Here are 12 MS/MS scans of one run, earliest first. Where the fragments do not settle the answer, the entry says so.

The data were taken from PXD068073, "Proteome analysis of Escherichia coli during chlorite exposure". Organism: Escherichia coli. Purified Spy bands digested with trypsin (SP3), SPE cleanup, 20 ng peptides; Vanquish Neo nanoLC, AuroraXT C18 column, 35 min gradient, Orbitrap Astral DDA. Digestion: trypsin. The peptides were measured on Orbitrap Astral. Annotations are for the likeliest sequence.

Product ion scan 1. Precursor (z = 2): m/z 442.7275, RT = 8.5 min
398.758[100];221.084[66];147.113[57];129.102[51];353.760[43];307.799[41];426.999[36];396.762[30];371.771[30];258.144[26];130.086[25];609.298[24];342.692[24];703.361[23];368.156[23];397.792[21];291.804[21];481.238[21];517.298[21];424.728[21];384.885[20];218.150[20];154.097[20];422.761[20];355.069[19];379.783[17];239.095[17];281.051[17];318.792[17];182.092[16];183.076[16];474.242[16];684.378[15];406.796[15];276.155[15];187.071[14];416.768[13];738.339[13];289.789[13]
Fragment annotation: 147.113 = y1 +K | 276.155 = y2 +E | 517.298 = y4 +LQ | 368.156 = b4 | 481.238 = b5 +L | 609.298 = b6 +Q | 738.339 = b7 +E | 129.102 = y1-H2O | 130.086 = y1-NH3 | 258.144 = y2-H2O | 182.092 = b2-H2O | 183.076 = b2-NH3
Top hit: QAGE[-18.0106]LQEK
Confidence in the match: toss-up, 55%
Not ruled out: none of these - toss-up, 45%

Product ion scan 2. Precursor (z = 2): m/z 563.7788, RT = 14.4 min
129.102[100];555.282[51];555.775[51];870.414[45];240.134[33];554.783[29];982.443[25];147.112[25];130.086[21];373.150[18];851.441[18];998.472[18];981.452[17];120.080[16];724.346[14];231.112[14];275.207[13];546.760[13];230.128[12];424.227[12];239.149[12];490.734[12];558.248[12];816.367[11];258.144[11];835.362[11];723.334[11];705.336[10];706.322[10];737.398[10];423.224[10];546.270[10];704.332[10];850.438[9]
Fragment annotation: 147.112 = y1 +K | 423.224 = y3 +FE | 723.334 = y6 +NAN[+0.9840] | 870.414 = y7 +F | 998.472 = y8 +Q | 704.332 = b6 | 490.734 = b8++ +FE | 129.102 = y1-H2O | 130.086 = y1-NH3 | 258.144 = y2-H2O | 239.149 = b2-H2O | 240.134 = b2-NH3 | 554.783 = precursor-H2O++ | 120.080 = imm F
Top hit: KQFNAN[+0.9840]FEK
Confidence in the match: likely, 65%
Not ruled out: KQFN[+0.9840]ANFEK - long shot, 35%
The doubt is over which residue is modified.
Protein match: Periplasmic chaperone Spy (spy, Q8XDZ4)

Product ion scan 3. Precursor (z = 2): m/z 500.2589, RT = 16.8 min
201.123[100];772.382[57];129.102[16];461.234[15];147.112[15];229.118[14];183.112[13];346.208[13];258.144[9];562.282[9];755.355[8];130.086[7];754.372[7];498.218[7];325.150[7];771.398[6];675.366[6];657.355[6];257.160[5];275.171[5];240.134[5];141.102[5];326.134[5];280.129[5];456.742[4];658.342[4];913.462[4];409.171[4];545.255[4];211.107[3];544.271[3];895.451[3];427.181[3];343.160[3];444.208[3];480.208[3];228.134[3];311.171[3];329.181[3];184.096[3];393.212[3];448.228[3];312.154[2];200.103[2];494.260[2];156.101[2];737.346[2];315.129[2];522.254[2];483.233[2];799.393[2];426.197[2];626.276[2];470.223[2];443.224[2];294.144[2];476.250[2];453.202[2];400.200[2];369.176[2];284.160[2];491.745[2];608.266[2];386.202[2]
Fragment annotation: -
Top hit: no confident match

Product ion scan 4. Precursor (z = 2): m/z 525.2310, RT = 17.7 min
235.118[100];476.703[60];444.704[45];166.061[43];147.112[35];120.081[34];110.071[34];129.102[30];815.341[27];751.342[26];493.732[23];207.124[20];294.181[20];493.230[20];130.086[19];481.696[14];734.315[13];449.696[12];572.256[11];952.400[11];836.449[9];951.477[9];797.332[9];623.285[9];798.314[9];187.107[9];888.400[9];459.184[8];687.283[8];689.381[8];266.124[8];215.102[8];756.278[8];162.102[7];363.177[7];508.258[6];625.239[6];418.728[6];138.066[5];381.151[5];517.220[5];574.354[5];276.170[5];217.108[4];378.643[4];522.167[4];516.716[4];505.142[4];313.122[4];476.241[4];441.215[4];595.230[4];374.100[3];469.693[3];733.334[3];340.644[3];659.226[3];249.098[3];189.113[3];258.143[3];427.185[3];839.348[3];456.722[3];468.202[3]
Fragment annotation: 147.112 = y1 +K | 294.181 = y2 +F | 572.256 = y4 +M[+15.9949]M | 687.283 = y5 +D | 815.341 = y6 +Q | 952.400 = y7 +H | 476.703 = y7++ | 235.118 = b2 +PH | 363.177 = b3 +Q | 625.239 = b5 +DM[+15.9949] | 313.122 = b5++ | 756.278 = b6 +M | 378.643 = b6++ | 129.102 = y1-H2O | 130.086 = y1-NH3 | 276.170 = y2-H2O | 508.258 = y4-CH4SO | 623.285 = y5-CH4SO | 751.342 = y6-CH4SO | 797.332 = y6-H2O | 798.314 = y6-NH3 | 888.400 = y7-CH4SO | 444.704 = y7-CH4SO++ | 217.108 = b2-H2O | 839.348 = b7-CH4SO | 207.124 = a2 | 493.230 = precursor-CH4SO++ | 516.716 = precursor-NH3++ | 266.124 = internal-HQ | 381.151 = internal-HQD | 522.167 = internal-QDM[+15.9949]M | 110.071 = imm H | 120.081 = imm F | 493.732 = precursor-CH4SO++ 13C | 517.220 = precursor-NH3++ 13C
Top hit: PHQDM[+15.9949]MFK
Confidence in the match: likely, 80%
Not ruled out: PHQDMM[+15.9949]FK - long shot, 15%
The doubt is over which residue is modified.
Protein match: Periplasmic chaperone Spy (spy, Q8XDZ4)

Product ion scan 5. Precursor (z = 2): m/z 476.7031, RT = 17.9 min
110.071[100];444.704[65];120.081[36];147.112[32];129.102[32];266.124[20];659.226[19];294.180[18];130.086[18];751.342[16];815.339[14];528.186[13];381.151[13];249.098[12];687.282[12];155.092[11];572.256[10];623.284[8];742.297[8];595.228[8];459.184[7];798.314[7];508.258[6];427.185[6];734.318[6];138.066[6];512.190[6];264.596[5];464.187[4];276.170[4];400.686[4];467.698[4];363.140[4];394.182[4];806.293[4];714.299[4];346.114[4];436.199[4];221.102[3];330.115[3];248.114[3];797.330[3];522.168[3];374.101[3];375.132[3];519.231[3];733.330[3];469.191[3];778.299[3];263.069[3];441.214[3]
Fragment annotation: 147.112 = y1 +K | 294.180 = y2 +F | 441.214 = y3 +M[+15.9949] | 572.256 = y4 +M | 687.282 = y5 +D | 815.339 = y6 +Q | 266.124 = b2 +HQ | 381.151 = b3 +D | 512.190 = b4 +M | 659.226 = b5 +M[+15.9949] | 330.115 = b5++ | 806.293 = b6 +F | 129.102 = y1-H2O | 130.086 = y1-NH3 | 276.170 = y2-H2O | 508.258 = y4-CH4SO | 623.284 = y5-CH4SO | 751.342 = y6-CH4SO | 797.330 = y6-H2O | 798.314 = y6-NH3 | 248.114 = b2-H2O | 249.098 = b2-NH3 | 363.140 = b3-H2O | 595.228 = b5-CH4SO | 742.297 = b6-CH4SO | 778.299 = a6 | 444.704 = precursor-CH4SO++ | 467.698 = precursor-H2O++ | 375.132 = internal-QDM | 522.168 = internal-QDMM[+15.9949] | 110.071 = imm H | 120.081 = imm F
Top hit: HQDMM[+15.9949]FK
Confidence in the match: very likely, 85%
Not ruled out: HQDM[+15.9949]MFK - long shot, 15%
The doubt is over which residue is modified.
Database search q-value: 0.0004
Protein match: Periplasmic chaperone Spy (spy, Q8XDZ4)

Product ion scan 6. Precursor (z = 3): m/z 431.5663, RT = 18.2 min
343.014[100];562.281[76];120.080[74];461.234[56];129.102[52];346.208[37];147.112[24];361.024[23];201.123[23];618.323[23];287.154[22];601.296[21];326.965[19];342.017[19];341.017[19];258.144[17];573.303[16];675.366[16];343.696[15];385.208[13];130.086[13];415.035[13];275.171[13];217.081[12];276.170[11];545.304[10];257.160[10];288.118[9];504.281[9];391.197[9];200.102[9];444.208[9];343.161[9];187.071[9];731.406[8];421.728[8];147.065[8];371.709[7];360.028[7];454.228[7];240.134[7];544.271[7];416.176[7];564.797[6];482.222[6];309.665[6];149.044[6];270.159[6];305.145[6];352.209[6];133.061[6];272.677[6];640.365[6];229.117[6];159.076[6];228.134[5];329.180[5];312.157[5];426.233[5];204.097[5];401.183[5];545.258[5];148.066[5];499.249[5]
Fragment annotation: 147.112 = y1 +K | 275.171 = y2 +Q | 346.208 = y3 +A | 461.234 = y4 +D | 562.281 = y5 +T | 675.366 = y6 +L | 276.170 = b2 +FK | 391.197 = b3 +D | 504.281 = b4 +L | 618.323 = b5 +N | 309.665 = b5++ | 731.406 = b6 +L | 129.102 = y1-H2O | 130.086 = y1-NH3 | 257.160 = y2-H2O | 258.144 = y2-NH3 | 329.180 = y3-NH3 | 444.208 = y4-NH3 | 544.271 = y5-H2O | 545.258 = y5-NH3 | 601.296 = b5-NH3 | 159.076 = internal-DA-CO | 187.071 = internal-DA | 200.102 = internal-AQ | 201.123 = internal-DL-CO | 217.081 = internal-TD | 228.134 = internal-LN | 229.117 = internal-DL | 288.118 = internal-TDA | 343.161 = internal-DLN | 416.176 = internal-TDAQ | 120.080 = imm F
Top hit: FKDLNLTDAQK
Confidence in the match: near certain, 99%
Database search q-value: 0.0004
Protein match: Periplasmic chaperone Spy (spy, Q8XDZ4)

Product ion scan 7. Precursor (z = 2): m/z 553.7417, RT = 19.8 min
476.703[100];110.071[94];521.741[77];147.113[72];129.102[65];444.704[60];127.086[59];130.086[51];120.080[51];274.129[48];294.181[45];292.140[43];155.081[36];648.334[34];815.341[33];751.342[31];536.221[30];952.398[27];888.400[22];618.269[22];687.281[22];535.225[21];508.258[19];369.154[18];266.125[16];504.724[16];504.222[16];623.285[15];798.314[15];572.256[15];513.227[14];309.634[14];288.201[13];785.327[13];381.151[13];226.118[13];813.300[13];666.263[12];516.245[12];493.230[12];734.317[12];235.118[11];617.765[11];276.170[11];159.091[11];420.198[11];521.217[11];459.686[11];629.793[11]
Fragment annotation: 147.113 = y1 +K | 294.181 = y2 +F | 572.256 = y4 +MM[+15.9949] | 687.281 = y5 +D | 815.341 = y6 +Q | 952.398 = y7 +H | 476.703 = y7++ | 155.081 = b2 +GP | 292.140 = b3 +H | 420.198 = b4 +Q | 535.225 = b5 +D | 666.263 = b6 +M | 813.300 = b7 +M[+15.9949] | 129.102 = y1-H2O | 130.086 = y1-NH3 | 276.170 = y2-H2O | 508.258 = y4-CH4SO | 623.285 = y5-CH4SO | 751.342 = y6-CH4SO | 798.314 = y6-NH3 | 888.400 = y7-CH4SO | 444.704 = y7-CH4SO++ | 274.129 = b3-H2O | 127.086 = a2 | 521.741 = precursor-CH4SO++ | 235.118 = internal-PH | 266.125 = internal-HQ | 381.151 = internal-HQD | 110.071 = imm H | 120.080 = imm F
Top hit: GPHQDMM[+15.9949]FK
Confidence in the match: likely, 80%
Not ruled out: GPHQDM[+15.9949]MFK - long shot, 15%
The doubt is over which residue is modified.
Protein match: Periplasmic chaperone Spy (spy, Q8XDZ4)

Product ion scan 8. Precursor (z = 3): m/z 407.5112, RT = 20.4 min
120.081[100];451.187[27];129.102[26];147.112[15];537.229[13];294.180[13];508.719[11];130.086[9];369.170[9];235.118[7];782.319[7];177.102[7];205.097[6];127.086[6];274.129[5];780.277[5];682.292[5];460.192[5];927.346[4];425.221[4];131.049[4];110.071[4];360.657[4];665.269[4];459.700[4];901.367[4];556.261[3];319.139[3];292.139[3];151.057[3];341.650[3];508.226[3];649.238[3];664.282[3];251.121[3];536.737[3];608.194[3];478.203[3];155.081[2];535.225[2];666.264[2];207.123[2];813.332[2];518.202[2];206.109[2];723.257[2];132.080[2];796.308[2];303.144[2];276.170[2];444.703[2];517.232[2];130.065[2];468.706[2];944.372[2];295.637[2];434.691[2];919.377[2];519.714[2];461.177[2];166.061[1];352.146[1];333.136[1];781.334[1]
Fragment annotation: 147.112 = y1 +K | 294.180 = y2 +F | 425.221 = y3 +M | 556.261 = y4 +M | 782.319 = y6 +Q[-17.0265]D | 919.377 = y7 +H | 460.192 = y7++ | 508.719 = y8++ +P | 537.229 = y9++ +G | 205.097 = b2 +FG | 665.269 = b6 | 333.136 = b6++ | 796.308 = b7 +M | 927.346 = b8 +M | 129.102 = y1-H2O | 130.086 = y1-NH3 | 276.170 = y2-H2O | 901.367 = y7-H2O | 451.187 = y7-H2O++ | 177.102 = a2 | 127.086 = internal-GP-CO | 155.081 = internal-GP | 207.123 = internal-PH-CO | 235.118 = internal-PH | 292.139 = internal-GPH | 461.177 = internal-PHQ[-17.0265]D | 723.257 = internal-PHQ[-17.0265]DMM | 110.071 = imm H | 120.081 = imm F
Top hit: FGPHQ[-17.0265]DMMFK
Confidence in the match: likely, 70%
Not ruled out: none of these - long shot, 30%

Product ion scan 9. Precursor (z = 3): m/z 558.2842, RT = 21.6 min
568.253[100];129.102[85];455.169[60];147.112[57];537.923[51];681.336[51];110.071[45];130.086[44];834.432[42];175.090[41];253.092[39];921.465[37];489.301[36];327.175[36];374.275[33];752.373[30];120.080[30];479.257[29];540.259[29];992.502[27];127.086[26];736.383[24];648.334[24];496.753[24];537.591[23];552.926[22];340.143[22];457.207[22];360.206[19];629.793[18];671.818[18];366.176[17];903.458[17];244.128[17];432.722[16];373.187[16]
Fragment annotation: 147.112 = y1 +K | 374.275 = y3 +KV | 489.301 = y4 +D | 360.206 = y6++ +T[-18.0106]F | 834.432 = y7 +D | 921.465 = y8 +S | 992.502 = y9 +A | 496.753 = y9++ | 340.143 = b3 +AMH | 455.169 = b4 +D | 568.253 = b5 +I | 681.336 = b6 +I | 752.373 = b7 +A | 129.102 = y1-H2O | 130.086 = y1-NH3 | 903.458 = y8-H2O | 175.090 = a2 | 540.259 = a5 | 244.128 = internal-DK | 253.092 = internal-HD | 366.176 = internal-HDI | 479.257 = internal-HDII | 110.071 = imm H | 120.080 = imm F
Top hit: AMHDIIASDT[-18.0106]FDKVK
Confidence in the match: likely, 75%
Not ruled out: AMHDIIASD[-18.0106]TFDKVK - long shot, 5%; none of these - long shot, 20%
The doubt is over which residue is modified.
Protein match: Periplasmic chaperone Spy (spy, P77754)

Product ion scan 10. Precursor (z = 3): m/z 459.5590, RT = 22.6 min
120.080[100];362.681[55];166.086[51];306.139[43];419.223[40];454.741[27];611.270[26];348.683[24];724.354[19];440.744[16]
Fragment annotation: 166.086 = y1 +F | 611.270 = b5 | 306.139 = b5++ | 724.354 = b6 +I | 362.681 = b6++ | 419.223 = b7++ +I | 454.741 = b8++ +A | 120.080 = imm F
Top hit: RAMHDIIASDTF
Confidence in the match: very likely, 90%
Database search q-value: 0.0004
Protein match: Periplasmic chaperone Spy (spy, Q8XDZ4)

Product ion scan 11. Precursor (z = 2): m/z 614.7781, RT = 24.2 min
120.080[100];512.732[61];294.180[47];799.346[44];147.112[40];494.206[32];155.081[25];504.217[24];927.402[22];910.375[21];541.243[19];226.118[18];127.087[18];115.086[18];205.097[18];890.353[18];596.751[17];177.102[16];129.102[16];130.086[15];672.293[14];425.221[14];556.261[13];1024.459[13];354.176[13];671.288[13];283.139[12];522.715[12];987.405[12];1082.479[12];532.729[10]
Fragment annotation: 147.112 = y1 +K | 294.180 = y2 +F | 425.221 = y3 +M | 556.261 = y4 +M | 671.288 = y5 +D | 799.346 = y6 +Q | 927.402 = y7 +Q | 1024.459 = y8 +P | 512.732 = y8++ | 541.243 = y9++ +G | 205.097 = b2 +FG | 129.102 = y1-H2O | 130.086 = y1-NH3 | 910.375 = y7-NH3 | 504.217 = y8-NH3++ | 532.729 = y9-NH3++ | 177.102 = a2 | 127.087 = internal-GP-CO | 155.081 = internal-GP | 226.118 = internal-PQ | 283.139 = internal-GPQ | 354.176 = internal-PQQ | 120.080 = imm F
Top hit: FGPQQDMMFK
Confidence in the match: likely, 75%
Not ruled out: none of these - long shot, 25%

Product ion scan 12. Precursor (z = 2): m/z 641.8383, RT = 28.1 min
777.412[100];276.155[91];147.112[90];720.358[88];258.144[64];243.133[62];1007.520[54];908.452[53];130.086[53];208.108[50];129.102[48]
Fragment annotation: 147.112 = y1 +K | 276.155 = y2 +E | 720.358 = y6 | 777.412 = b7 | 908.452 = b8 +M | 1007.520 = b9 +V | 129.102 = y1-H2O | 130.086 = y1-NH3 | 258.144 = y2-H2O | 208.108 = b2-H2O
Top hit: QPLE[-18.0106]LVDMVEK
Confidence in the match: likely, 75%
Not ruled out: none of these - long shot, 25%